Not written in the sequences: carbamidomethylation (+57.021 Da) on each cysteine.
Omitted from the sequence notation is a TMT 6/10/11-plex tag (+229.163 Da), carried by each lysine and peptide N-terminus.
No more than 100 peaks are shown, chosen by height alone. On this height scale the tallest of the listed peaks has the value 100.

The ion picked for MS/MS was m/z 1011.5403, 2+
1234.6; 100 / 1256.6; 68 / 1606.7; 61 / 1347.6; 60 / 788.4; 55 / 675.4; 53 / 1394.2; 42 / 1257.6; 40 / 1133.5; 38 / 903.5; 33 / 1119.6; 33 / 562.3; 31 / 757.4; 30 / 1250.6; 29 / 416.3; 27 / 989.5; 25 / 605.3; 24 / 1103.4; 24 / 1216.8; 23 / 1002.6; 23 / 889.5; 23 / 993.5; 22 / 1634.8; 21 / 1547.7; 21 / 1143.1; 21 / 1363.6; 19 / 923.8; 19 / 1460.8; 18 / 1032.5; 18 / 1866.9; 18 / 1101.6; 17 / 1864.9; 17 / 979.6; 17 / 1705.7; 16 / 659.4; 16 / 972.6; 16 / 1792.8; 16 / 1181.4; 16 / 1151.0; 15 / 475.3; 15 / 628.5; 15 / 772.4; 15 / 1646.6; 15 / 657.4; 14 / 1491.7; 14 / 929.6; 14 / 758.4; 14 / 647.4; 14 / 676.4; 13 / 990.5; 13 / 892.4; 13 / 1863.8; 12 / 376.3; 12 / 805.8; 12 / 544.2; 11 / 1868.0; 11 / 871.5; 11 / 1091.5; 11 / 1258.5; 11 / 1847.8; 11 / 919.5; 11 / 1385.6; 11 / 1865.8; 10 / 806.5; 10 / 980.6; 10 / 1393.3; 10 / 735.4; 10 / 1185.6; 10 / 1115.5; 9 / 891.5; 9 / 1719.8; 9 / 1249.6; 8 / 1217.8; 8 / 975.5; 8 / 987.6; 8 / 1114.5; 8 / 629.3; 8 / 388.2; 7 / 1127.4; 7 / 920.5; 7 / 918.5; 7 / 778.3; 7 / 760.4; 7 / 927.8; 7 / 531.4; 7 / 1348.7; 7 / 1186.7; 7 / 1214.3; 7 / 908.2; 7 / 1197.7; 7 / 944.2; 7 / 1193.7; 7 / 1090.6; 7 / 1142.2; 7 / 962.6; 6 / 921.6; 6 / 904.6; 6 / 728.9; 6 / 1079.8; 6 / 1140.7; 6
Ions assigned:
* 388.2 = b2
* 416.3 = y3
* 475.3 = b3
* 531.4 = y4
* 544.2 = b4-18
* 562.3 = b4
* 647.4 = a5
* 657.4 = b5-18
* 659.4 = y5
* 675.4 = b5
* 676.4 = b5+i
* 760.4 = a6
* 772.4 = y6
* 788.4 = b6
* 871.5 = b7-18
* 889.5 = b7
* 903.5 = y7
* 904.6 = y7+i
* 962.6 = a8
* 972.6 = b8-18
* 1002.6 = p-18^2
* 1032.5 = y8
* 1101.6 = b9-18
* 1115.5 = y9-18
* 1119.6 = b9
* 1133.5 = y9
* 1234.6 = y10
* 1250.6 = b10
* 1347.6 = y11
* 1348.7 = y11+i
* 1363.6 = b11
* 1460.8 = y12
* 1491.7 = b12
* 1547.7 = y13
* 1606.7 = b13
* 1634.8 = y14
* 1705.7 = y15
* 1719.8 = b14
* 1847.8 = b15
Peptide call: SASSLITTEMLQDIQR
Assignment confidence: almost certain
PTMs: only the fixed ones
Formula: C82[13C]4H149N22[15N]O30S
Calculated mass: 2021.0666 Da
Precursor error: -0.3 ppm
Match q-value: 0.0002
Neutral mass: 2021.066 Da

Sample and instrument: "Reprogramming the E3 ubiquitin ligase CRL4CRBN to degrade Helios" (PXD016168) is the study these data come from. Biological source: Homo sapiens. The sample: run type: fraction series; strain: Jurkat; material: cells; health: T-cell acute lymphoblastic leukemia cell line; time: 4 hours; tmt channels: vehicle (DMSO) x3, ALV1 1 µM, ALV2 1 µM; fraction: 1. Digestion protease: trypsin. Data were collected with CID fragmentation on Orbitrap Fusion Lumos. Fragment tolerance: 0.5 m/z.